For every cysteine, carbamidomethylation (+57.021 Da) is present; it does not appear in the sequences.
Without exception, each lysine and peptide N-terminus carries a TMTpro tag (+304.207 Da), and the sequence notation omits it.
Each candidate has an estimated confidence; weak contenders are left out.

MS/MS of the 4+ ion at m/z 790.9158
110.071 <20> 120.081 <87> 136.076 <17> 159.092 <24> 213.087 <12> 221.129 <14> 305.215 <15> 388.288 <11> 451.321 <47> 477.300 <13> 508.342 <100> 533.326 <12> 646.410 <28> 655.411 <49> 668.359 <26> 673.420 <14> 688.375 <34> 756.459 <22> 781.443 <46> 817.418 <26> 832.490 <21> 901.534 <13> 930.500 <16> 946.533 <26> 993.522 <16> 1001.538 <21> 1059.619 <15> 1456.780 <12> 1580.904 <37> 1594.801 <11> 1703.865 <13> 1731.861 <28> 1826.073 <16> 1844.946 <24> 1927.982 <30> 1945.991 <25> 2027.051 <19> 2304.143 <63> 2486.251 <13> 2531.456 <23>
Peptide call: LDLWNLNSDTEVPTASVAIEGASALNR
Chance of being right: 0.90
PTMs: only the fixed ones | Monoisotopic mass: 3159.6373 Da | Precursor mass error: -1.0 ppm | Bonds covered: 10 of 26 | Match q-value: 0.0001 | Residues whose order the peaks leave open: L1-D2, N7-V12, P13-V17, G21-R27
Annotation: y7 at 688.375; y8 +E at 817.418; y9 +I at 930.500; y10 +A at 1001.538; y15 at 1456.780; b2 +LD at 533.326; b3 +L at 646.410; b4 +W at 832.490; b5 +N at 946.533; b6 +L at 1059.619; W immonium at 159.092; whole tag at 305.215

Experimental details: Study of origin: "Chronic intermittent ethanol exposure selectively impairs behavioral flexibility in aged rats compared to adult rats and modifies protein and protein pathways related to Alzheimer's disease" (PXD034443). Taxonomy: Rattus norvegicus. Protein digestion was performed with trypsin. Acquisition instrument: Q Exactive HF.